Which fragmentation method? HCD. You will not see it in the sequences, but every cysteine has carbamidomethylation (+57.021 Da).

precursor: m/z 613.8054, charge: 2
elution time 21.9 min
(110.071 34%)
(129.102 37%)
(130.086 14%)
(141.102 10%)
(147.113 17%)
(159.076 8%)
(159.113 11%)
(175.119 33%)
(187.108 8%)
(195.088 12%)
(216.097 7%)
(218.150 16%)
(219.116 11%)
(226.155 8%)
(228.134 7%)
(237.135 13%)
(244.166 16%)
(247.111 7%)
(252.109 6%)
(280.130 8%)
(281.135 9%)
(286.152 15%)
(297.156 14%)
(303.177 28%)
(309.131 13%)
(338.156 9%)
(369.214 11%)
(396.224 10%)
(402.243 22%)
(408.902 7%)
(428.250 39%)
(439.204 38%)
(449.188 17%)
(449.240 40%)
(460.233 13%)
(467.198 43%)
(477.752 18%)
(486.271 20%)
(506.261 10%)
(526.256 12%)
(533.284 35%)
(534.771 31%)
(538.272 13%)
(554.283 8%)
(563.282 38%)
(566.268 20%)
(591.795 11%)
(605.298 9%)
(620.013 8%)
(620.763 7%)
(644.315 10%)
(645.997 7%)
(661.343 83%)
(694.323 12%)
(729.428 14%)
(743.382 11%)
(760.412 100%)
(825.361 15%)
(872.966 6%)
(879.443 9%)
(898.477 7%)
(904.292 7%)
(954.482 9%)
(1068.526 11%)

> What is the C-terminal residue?
R (arginine).

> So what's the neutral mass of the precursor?
1225.596 Da, where the mass equals 2 times (m/z − 1.00728).

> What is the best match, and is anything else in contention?
- TGGGGHVQMVQR	99%

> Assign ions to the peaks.
110.071,immonium H
159.076,b2
175.119,y1
195.088,int. GH
216.097,b3
228.134,int. VQ
237.135,int. HV
252.109,int. GGH
286.152,y2-NH3
303.177,y2
309.131,int. GGGH
402.243,y3
439.204,a6
449.188,b6-H2O
449.240,y7^2
467.198,b6
477.752,y8^2
506.261,y9^2
526.256,y10-NH3^2
533.284,y4
534.771,y10^2
538.272,a7
563.282,y11^2
566.268,b7
605.298,precursor-NH3^2
644.315,y5-NH3
661.343,y5
694.323,b8
743.382,y6-NH3
760.412,y6
825.361,b9
954.482,y8
1068.526,y10

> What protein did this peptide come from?
Polyunsaturated fatty acid 5-lipoxygenase (ALOX5, P09917), residues 428 to 439.

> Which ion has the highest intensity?
Assignment for m/z 760.412: y6, i.e. the last 6 residues (VQMVQR), charge 1+.